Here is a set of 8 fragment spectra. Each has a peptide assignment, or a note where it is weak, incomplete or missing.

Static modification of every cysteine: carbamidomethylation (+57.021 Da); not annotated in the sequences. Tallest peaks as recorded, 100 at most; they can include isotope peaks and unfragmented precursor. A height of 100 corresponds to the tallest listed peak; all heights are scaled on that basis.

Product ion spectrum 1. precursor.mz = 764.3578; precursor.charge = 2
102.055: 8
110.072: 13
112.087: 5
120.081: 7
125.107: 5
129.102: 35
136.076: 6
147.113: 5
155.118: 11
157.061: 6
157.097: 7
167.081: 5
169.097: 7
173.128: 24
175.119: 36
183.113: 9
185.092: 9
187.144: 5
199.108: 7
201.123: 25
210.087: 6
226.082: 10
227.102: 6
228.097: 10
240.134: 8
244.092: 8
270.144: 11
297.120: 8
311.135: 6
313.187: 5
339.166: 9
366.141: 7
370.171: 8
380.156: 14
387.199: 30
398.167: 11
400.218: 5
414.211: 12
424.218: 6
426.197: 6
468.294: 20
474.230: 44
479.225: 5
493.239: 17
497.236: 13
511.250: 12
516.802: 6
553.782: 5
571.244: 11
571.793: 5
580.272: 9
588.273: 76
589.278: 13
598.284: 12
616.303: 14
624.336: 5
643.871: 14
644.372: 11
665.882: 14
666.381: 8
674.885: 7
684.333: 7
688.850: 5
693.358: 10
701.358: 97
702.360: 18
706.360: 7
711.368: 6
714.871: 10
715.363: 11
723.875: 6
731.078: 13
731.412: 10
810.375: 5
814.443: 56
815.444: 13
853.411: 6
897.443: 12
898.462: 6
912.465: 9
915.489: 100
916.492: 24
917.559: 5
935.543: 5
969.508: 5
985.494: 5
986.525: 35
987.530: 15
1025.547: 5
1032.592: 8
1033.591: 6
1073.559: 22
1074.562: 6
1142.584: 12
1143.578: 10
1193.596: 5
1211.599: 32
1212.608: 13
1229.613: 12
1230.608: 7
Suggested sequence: LSSS(+79.97)SATLLNSPDR [low]; alternatively LSS(+79.97)SSATLLNSPDR [very low]
Assignments under the best match: 112.087 imm(R-NH3) | 157.097 int(SP-CO) | 167.081 int(SP-H2O) | 173.128 a2 | 175.119 y1 | 183.113 b2-H2O | 185.092 int(SP) | 201.123 b2 | 270.144 b3-H2O | 370.171 y3-NH3 | 387.199 y3 | 474.230 y4 | 571.244 y5-NH3 | 571.793 y11-H3PO4 2+ | 588.273 y5 | 589.278 y5 iso1 | 684.333 y6-NH3 | 701.358 y6 | 702.360 y6 iso1 | 715.363 precursor-H3PO4 2+ | 814.443 y7 | 815.444 y7 iso1 | 898.462 y8-NH3 | 915.489 y8 | 916.492 y8 iso1 | 969.508 y9-NH3 | 986.525 y9 | 987.530 y9 iso1 | 1073.559 y10 | 1074.562 y10 iso1 | 1142.584 y11-H3PO4 | 1143.578 y11-H3PO4 iso1 | 1229.613 y12-H3PO4 | 1230.608 y12-H3PO4 iso1

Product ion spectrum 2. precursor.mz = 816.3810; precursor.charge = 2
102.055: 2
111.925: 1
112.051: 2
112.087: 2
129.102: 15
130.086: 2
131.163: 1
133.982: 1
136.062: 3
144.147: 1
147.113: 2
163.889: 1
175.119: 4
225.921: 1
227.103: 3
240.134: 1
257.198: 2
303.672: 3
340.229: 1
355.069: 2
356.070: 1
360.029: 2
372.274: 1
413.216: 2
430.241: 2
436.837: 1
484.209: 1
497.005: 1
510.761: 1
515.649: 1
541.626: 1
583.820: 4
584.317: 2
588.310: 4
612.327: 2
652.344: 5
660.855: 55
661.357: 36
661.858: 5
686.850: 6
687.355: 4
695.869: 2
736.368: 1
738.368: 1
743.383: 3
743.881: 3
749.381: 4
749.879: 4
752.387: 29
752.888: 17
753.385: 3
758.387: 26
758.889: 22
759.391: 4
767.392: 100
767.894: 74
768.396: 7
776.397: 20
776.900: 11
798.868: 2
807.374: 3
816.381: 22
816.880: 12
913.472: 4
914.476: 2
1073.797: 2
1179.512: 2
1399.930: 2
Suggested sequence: unassigned

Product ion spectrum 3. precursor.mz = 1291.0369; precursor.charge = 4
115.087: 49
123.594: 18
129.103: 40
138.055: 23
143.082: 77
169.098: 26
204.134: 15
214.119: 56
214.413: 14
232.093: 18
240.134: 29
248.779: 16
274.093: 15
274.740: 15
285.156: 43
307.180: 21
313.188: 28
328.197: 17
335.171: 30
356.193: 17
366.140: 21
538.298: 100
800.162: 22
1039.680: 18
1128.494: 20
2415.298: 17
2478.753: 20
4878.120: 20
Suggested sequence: none found

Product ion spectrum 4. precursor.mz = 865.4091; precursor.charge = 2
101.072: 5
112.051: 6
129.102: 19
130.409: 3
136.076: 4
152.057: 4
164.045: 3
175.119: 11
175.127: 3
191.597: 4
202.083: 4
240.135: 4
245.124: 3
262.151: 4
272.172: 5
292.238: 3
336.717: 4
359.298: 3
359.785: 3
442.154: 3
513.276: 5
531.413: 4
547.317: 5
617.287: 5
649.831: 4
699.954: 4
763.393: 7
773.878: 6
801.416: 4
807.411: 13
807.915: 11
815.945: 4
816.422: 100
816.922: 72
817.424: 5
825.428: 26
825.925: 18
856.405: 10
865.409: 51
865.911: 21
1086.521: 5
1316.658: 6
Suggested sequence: not identified

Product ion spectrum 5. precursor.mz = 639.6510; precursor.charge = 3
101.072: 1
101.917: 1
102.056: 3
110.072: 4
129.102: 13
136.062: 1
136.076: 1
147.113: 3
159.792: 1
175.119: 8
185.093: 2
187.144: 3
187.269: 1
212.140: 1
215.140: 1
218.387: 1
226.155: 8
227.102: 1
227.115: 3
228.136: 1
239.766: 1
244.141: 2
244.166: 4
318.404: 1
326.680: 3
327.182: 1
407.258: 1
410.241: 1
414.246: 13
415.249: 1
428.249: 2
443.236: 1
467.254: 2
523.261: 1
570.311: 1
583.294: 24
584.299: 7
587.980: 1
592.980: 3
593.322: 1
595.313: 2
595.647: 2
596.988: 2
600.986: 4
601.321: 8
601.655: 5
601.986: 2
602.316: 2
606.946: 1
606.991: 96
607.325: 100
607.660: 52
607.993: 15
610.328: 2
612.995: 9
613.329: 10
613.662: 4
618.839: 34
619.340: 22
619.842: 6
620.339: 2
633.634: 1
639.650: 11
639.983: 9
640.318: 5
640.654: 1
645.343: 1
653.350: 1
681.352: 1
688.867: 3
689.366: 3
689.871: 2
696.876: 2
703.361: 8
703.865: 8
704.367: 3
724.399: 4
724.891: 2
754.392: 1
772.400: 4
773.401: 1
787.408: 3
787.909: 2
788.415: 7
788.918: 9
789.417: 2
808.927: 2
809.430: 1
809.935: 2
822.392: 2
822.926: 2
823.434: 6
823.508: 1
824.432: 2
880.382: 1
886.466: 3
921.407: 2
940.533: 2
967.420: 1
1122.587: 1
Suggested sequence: SRGAAAS(+79.97)PPRELTEPAAR [high]
Calculated mass: 1915.9265 Da; Bonds covered: 7 of 17
Assignments: 102.056 imm(E) | 175.119 y1 | 187.144 int(LT-CO) | 215.140 int(LT) | 227.102 int(EP) | 227.115 b2-NH3 | 244.141 b2 | 414.246 y4 | 415.249 y4 iso1 | 443.236 b5 | 467.254 b10-H3PO4 2+ | 570.311 y10 2+ | 583.294 b7-H3PO4 | 584.299 b7-H3PO4 iso1 | 606.991 precursor-H3PO4 3+ | 607.325 precursor-H3PO4 3+ iso1 | 607.660 precursor-H3PO4 3+ iso2 | 607.993 precursor-H3PO4 3+ iso3 | 610.328 y11-NH3 2+ | 618.839 y11 2+ | 619.340 y11 2+ iso1 | 619.842 y11 2+ iso2 | 620.339 y11 2+ iso3 | 639.650 precursor 3+ | 639.983 precursor 3+ iso1 | 640.318 precursor 3+ iso2 | 640.654 precursor 3+ iso3 | 653.350 y12-H3PO4 2+ | 688.867 y13-H3PO4 2+ | 689.366 y13-H3PO4 2+ iso1 | 689.871 y13-H3PO4 2+ iso2 | 703.361 b14-H3PO4 2+ | 703.865 b14-H3PO4 2+ iso1 | 704.367 b14-H3PO4 2+ iso2 | 787.408 b16-H3PO4 2+ | 787.909 b16-H3PO4 2+ iso1 | 788.415 y16-H3PO4 2+ | 788.918 y16-H3PO4 2+ iso1 | 789.417 y16-H3PO4 2+ iso2 | 822.926 b17-H3PO4 2+ | 886.466 y8 | 1122.587 y10-NH3

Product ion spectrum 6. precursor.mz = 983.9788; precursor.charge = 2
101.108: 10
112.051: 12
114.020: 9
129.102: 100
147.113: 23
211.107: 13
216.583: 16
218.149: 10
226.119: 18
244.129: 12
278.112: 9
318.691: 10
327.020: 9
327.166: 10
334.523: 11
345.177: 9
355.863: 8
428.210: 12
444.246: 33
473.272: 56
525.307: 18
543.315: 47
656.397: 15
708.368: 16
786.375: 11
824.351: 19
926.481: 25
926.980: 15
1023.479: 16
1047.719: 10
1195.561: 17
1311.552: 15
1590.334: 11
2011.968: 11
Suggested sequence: no confident match

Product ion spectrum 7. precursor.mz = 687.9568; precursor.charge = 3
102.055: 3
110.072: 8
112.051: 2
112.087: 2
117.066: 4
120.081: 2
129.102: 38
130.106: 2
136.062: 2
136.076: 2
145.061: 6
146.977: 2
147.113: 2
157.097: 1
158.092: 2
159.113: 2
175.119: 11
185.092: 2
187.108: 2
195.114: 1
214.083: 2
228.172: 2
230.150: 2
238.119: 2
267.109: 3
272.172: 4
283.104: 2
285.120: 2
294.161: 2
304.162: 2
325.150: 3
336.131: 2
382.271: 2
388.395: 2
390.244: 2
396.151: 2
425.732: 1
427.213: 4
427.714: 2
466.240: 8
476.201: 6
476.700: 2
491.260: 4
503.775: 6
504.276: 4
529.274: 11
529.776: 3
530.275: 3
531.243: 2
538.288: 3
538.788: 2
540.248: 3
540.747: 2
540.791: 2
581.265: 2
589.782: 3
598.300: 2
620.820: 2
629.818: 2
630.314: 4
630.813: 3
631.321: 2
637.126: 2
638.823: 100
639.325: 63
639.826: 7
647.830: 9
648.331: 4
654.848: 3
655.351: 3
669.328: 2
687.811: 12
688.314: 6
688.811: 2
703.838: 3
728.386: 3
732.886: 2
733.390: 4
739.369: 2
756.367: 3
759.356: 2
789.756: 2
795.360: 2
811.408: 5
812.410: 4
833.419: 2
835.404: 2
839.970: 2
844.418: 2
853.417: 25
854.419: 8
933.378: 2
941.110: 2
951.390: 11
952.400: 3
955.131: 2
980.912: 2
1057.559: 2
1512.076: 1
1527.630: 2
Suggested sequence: SGS(+79.97)SQELDVKPSAS(+79.97)PQER [low]; alternatively SGSS(+79.97)QELDVKPSAS(+79.97)PQER [very low]; alternatively S(+79.97)GSSQELDVKPSAS(+79.97)PQER [very low]
Assignments under the best match: 102.055 imm(E) | 112.087 imm(R-NH3) | 117.066 a2 | 145.061 b2 | 158.092 y1-NH3 | 175.119 y1 | 214.083 b3-H3PO4 | 304.162 y2 | 427.213 y8-H3PO4 2+ | 427.714 y8-H3PO4 2+ iso1 | 476.201 y8 2+ | 476.700 y8 2+ iso1 | 491.260 y9-H3PO4 2+ | 529.274 y4 | 530.275 y4 iso1 | 531.243 y9-H2O 2+ | 540.248 y9 2+ | 540.747 y9 2+ iso1 | 540.791 y10-H3PO4 2+ | 581.265 y10-NH3 2+ | 589.782 y10 2+ | 598.300 y5-H3PO4 | 654.848 y12-H3PO4 2+ | 655.351 y12-H3PO4 2+ iso1 | 669.328 y6-H3PO4 | 703.838 y12 2+ | 756.367 y7-H3PO4 | 759.356 y13-H2O 2+ | 853.417 y8-H3PO4 | 854.419 y8-H3PO4 iso1 | 933.378 y8-H2O | 951.390 y8 | 952.400 y8 iso1

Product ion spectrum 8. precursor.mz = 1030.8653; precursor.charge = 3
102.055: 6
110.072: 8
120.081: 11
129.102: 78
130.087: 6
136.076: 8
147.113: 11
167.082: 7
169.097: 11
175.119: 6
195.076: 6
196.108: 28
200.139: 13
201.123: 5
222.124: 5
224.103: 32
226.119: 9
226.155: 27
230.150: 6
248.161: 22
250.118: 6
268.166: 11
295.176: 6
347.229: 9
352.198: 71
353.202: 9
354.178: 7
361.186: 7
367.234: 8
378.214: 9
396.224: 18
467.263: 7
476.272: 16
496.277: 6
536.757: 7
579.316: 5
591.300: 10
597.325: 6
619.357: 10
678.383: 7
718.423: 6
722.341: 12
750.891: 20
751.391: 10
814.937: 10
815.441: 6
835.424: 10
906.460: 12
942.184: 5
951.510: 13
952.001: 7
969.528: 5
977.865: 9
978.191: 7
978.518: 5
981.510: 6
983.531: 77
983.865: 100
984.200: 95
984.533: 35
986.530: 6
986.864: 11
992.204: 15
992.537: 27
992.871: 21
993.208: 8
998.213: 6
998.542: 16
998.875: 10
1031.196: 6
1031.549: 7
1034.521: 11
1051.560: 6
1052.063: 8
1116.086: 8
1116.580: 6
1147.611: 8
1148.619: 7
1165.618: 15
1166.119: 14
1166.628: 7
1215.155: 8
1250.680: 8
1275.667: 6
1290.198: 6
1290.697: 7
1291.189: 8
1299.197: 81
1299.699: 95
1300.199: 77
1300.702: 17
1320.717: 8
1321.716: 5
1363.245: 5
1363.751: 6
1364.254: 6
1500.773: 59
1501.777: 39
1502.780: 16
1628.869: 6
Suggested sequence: TS(+79.97)PKPAVVETVTTAKPQQIQALMDEVTK [low]; alternatively T(+79.97)SPKPAVVETVTTAKPQQIQALMDEVTK [low]
Assignments under the best match: 102.055 imm(E) | 129.102 y1-H2O | 130.087 y1-NH3 | 147.113 y1 | 230.150 y2-H2O | 248.161 y2 | 268.166 int(PAV) | 347.229 y3 | 354.178 int(PQQ) | 367.234 int(PAVV) | 396.224 b4-H3PO4 | 467.263 int(PQQI) | 476.272 y4 | 496.277 int(PAVVE) | 536.757 b10-H2O 2+ | 591.300 y5 | 597.325 int(PAVVET) | 722.341 y6 | 750.891 y13 2+ | 751.391 y13 2+ iso1 | 814.937 y14 2+ | 815.441 y14 2+ iso1 | 835.424 y7 | 906.460 y8 | 951.510 y17 2+ | 952.001 y17 2+ iso1 | 998.213 precursor-H3PO4 3+ | 998.542 precursor-H3PO4 3+ iso1 | 998.875 precursor-H3PO4 3+ iso2 | 1034.521 y9 | 1051.560 y19 2+ | 1052.063 y19 2+ iso1 | 1116.086 y20 2+ | 1116.580 y20 2+ iso1 | 1147.611 y10 | 1148.619 y10 iso1 | 1165.618 y21 2+ | 1166.119 y21 2+ iso1 | 1166.628 y21 2+ iso2 | 1215.155 y22 2+ | 1275.667 y11 | 1290.198 y24-H2O 2+ | 1290.697 y24-H2O 2+ iso1 | 1291.189 y24-H2O 2+ iso2 | 1299.197 y24 2+ | 1299.699 y24 2+ iso1 | 1300.199 y24 2+ iso2 | 1300.702 y24 2+ iso3 | 1363.245 y25 2+ | 1363.751 y25 2+ iso1 | 1364.254 y25 2+ iso2 | 1500.773 y13 | 1501.777 y13 iso1 | 1502.780 y13 iso2 | 1628.869 y14

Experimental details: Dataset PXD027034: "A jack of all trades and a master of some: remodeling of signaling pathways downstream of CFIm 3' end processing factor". The specimen is from Homo sapiens. Data acquired on Q Exactive HF.